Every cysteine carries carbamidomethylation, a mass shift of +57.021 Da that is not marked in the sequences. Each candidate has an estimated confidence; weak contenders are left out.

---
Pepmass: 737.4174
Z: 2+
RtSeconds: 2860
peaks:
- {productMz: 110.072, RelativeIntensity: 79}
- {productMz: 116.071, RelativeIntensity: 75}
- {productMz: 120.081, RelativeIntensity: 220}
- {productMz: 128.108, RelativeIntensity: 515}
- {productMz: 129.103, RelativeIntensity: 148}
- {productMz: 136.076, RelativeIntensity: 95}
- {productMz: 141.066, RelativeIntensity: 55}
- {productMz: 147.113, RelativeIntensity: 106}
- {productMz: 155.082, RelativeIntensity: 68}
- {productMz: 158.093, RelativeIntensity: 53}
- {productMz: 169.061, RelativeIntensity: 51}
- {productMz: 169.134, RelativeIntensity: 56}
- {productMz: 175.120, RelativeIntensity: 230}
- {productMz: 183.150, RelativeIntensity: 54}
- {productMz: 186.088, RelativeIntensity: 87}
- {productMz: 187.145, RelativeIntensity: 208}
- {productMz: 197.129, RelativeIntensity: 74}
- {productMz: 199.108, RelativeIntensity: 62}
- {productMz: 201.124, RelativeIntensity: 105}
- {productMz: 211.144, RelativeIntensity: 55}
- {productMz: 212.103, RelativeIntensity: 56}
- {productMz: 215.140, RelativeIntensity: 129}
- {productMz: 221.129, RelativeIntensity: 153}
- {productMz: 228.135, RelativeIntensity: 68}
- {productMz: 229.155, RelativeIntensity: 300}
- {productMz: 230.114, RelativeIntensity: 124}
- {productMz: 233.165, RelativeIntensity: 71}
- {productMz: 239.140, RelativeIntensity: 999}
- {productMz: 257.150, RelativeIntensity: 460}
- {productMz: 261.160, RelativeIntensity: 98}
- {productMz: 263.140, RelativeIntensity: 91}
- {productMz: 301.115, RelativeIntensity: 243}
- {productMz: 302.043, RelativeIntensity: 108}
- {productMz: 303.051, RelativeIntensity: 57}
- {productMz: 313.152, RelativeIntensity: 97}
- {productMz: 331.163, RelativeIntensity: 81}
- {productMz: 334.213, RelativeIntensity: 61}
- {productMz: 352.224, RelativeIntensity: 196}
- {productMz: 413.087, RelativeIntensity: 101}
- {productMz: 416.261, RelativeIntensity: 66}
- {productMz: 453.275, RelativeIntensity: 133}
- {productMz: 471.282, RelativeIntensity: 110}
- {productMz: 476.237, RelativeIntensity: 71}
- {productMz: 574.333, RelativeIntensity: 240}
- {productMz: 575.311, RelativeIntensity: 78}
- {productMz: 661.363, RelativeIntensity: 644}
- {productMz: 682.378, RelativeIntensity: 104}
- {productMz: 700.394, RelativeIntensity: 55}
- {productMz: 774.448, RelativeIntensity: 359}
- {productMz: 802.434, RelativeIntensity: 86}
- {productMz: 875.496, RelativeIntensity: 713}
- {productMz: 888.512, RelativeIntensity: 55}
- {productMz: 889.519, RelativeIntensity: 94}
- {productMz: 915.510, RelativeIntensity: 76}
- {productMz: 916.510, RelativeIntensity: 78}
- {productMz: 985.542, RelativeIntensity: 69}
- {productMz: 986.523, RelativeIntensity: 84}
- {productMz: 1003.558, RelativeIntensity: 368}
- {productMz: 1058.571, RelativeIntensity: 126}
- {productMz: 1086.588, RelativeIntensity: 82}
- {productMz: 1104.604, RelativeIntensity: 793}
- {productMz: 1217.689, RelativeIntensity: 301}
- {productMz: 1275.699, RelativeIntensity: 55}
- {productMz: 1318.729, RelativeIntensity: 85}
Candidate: [Acetyl]-ITITQTISGTGALR
Confidence: 80%
Also possible: something unlisted - 20%
Measured neutral mass: 1472.820 Da
Fragment assignments:
a1: 128.108
y1-NH3: 158.093
y1: 175.120
int(TI-CO): 187.145
int(TI-H2O): 197.129
int(IS): 201.124
int(TQ-H2O): 212.103
int(TI): 215.140
a2: 229.155
int(TQ): 230.114
b2-H2O: 239.140
b2: 257.150
int(TQT-H2O): 313.152
int(TQT): 331.163
b3-H2O: 352.224
y4: 416.261
b4-H2O: 453.275
b4: 471.282
y6: 574.333
y7: 661.363
b6-H2O: 682.378
b6: 700.394
y8: 774.448
y9: 875.496
y10-H2O: 985.542
y10-NH3: 986.523
y10: 1003.558
b10: 1058.571
y11-H2O: 1086.588
y11: 1104.604
y12: 1217.689
y13: 1318.729

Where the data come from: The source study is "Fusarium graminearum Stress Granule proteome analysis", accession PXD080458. Sample organism: Fusarium graminearum. The study characterises heat shock-induced stress granule-like structures in the wheat pathogen Fusarium graminearum, using purification followed by RNA-seq and proteomics. Proteins in the stress granule-enriched fraction were compared with whole-cell lysate under heat shock to find putative stress granule components, such as the mRNA export factor FgYra1. Conditions of this sample: extract: stress granule-enriched fraction. The enzyme used for digestion was trypsin. MS used: Q Exactive.